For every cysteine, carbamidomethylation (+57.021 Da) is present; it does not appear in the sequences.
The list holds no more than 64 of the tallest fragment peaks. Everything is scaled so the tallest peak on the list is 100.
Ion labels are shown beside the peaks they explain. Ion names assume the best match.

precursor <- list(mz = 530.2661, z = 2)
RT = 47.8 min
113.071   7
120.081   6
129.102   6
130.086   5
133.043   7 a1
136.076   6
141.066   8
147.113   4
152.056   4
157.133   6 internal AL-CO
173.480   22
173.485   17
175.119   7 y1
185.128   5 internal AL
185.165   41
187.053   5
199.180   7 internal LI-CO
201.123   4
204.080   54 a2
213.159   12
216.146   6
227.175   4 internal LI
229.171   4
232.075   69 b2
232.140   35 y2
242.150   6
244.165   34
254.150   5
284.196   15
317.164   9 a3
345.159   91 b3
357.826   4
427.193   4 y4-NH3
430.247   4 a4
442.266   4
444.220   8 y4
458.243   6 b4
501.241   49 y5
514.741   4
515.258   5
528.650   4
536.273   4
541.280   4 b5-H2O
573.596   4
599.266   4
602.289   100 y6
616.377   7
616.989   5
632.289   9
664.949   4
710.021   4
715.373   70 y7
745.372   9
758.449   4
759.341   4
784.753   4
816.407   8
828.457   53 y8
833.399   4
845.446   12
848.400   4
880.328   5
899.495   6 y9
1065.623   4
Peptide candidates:
  CALITGPDGR | 99%
Modified residues: only the fixed ones; Calculated mass: 1058.5179 Da; Precursor error: -0.2 ppm; Backbone bonds with an ion: 8 of 9; From protein: RRM domain-containing protein (CHLRE_03g177200v5, A0A2K3DXG9); Protein positions: 40-49; Taxon: Chlamydomonas reinhardtii; Measured neutral mass: 1058.518 Da; Stretches of unproven order: P7-D8

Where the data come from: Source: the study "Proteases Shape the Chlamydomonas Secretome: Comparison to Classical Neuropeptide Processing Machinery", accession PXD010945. Taxonomy: Chlamydomonas reinhardtii. Digestion enzyme: trypsin. Mass spectrometer: Orbitrap Fusion. Fragmentation method: HCD.